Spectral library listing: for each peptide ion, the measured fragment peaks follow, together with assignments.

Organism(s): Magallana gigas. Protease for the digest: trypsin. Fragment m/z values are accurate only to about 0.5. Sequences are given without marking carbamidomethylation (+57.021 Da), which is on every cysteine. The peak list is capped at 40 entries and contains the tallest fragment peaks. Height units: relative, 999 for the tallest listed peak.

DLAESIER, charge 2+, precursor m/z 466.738
201.1 343 a2
229.1 284 b2
300.2 147 b3
304.3 87 y2
352.8 86 y6^2+
417.3 103 y3
428.6 178
429.3 158 b4
443.5 174
444.5 81
445.5 84
448.4 366
449.3 139
454.2 104
454.8 85
457.0 571
457.8 751 parent-H2O^2+
460.0 400
501.3 88
504.3 341 y4
528.4 138
533.6 115
534.5 142
549.7 227
550.4 95
554.5 200
574.0 226
585.4 651
586.4 142
589.5 88
590.4 100
593.5 194
614.4 93
623.4 85
628.2 119
633.3 405 y5
641.9 109
647.6 238
648.5 119
704.4 999 y6
Confidence: very strong

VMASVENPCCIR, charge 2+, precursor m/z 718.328
401.3 185
448.3 110 y3
470.2 181 b5-H2O
488.3 108 b5
599.3 144 b6-H2O
603.4 441 y10^2+
617.3 162 b6
650.5 110
656.5 129
683.4 196
684.2 161
686.4 139
692.6 190
696.5 197
700.5 452
701.5 546
702.4 154
705.4 999 y5
706.5 440 y5 iso1
707.4 202
709.6 879 parent-H2O^2+
710.5 414
731.4 169 b7
819.4 732 y6
820.4 295 y6 iso1
842.1 130
849.4 136
906.6 126
907.6 124
948.4 899 y7
949.4 436 y7 iso1
950.4 173
963.5 176
964.5 162
1006.5 110
1047.5 160 y8
1134.5 218 y9
1205.6 189 y10
1206.6 116 y10 iso1
1207.6 237
Confidence: very strong